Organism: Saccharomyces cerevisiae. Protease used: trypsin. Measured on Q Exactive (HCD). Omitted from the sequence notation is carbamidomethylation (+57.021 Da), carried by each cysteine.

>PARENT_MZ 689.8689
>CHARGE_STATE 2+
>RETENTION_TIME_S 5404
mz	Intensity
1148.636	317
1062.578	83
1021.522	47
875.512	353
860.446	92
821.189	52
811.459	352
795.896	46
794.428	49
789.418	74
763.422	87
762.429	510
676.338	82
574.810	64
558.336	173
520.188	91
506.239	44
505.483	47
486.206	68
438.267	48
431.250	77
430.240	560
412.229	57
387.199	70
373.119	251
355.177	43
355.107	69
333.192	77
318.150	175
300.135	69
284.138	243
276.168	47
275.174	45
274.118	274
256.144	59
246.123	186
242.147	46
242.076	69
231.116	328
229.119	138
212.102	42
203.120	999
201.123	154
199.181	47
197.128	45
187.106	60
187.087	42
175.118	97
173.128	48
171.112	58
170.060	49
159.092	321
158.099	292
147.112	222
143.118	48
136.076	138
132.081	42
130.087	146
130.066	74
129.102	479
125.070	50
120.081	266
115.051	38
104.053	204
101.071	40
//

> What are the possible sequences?
- MVSWLGFKPWK 0.99

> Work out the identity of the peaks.
104.053	M immonium
120.081	F immonium
129.102	y1-H2O
130.087	y1-NH3
143.118	LG-CO internal
147.112	y1
159.092	W immonium
171.112	LG internal
187.106	VS internal
203.120	a2
231.116	b2
246.123	SW-CO internal
256.144	PW-CO internal
274.118	SW internal
276.168	FK internal
284.138	PW internal
300.135	b3-H2O
318.150	b3
333.192	y2
387.199	SWL internal
430.240	y3
438.267	y7 2+
558.336	y4
574.810	y9 2+
762.429	y6
875.512	y7
1148.636	y9

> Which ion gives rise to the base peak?
m/z 203.120 is due to a2, that is, the first 2 residues (MV), charge 1+, minus CO.

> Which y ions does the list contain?
y1, y2, y3, y4, y6, y7 and y9.